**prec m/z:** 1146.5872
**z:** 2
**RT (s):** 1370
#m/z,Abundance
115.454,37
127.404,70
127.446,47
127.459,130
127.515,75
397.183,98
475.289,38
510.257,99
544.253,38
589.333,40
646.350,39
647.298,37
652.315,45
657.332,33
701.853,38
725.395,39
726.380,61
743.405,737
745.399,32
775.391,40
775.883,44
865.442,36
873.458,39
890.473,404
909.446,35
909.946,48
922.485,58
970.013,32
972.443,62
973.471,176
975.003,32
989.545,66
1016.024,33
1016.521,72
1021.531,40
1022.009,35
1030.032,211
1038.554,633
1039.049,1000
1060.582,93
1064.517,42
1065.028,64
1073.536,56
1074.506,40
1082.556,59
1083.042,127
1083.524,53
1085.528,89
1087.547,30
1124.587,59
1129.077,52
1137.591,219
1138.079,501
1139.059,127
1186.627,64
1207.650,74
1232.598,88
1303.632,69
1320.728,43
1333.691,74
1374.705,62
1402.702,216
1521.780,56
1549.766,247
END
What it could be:
1) TDHRHTSHLFAVFPGNQISK - firm
Formula: C102H154N32O29
Theoretical neutral mass: 2291.1559 Da
Explained intensity: 79%
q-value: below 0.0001
Protein: Glycosyl hydrolase (Amuc_1120, B2UR61)
Protein positions: 609-628
Precursor neutral mass: 2291.160 Da
Stretches of unproven order: T1-D2, R4-H5, T6-H8
Annotation: {"PGNQ internal": 397.18, "y4": 475.29, "y5": 589.33, "y6": 646.35, "b5": 647.30, "b11 2+": 652.32, "b12 2+": 701.85, "y7-H2O": 725.40, "y7-NH3": 726.38, "y7": 743.41, "b13 2+": 775.39, "y8-NH3": 873.46, "y8": 890.47, "b16 2+": 909.45, "b16 2+ isotope": 909.95, "y17 2+": 970.01, "b8": 972.44, "b17 2+": 973.47, "y9": 989.55, "b18 2+": 1030.03, "y18 2+": 1038.55, "y18 2+ isotope": 1039.05, "y10": 1060.58, "b19-H2O 2+": 1064.52, "b19-NH3 2+": 1065.03, "b19 2+": 1073.54, "b9": 1085.53, "y19-NH3 2+": 1087.55, "p-H2O 2+": 1137.59, "p-NH3 2+": 1138.08, "y11": 1207.65, "b10": 1232.60, "b11": 1303.63, "y12": 1320.73, "a12": 1374.71, "b12": 1402.70, "a13": 1521.78, "b13": 1549.77}

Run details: The sample originates from Akkermansia muciniphila ATCC BAA-835. Digestion was done with trypsin. Instrument: Orbitrap Exploris 480; fragmentation: HCD.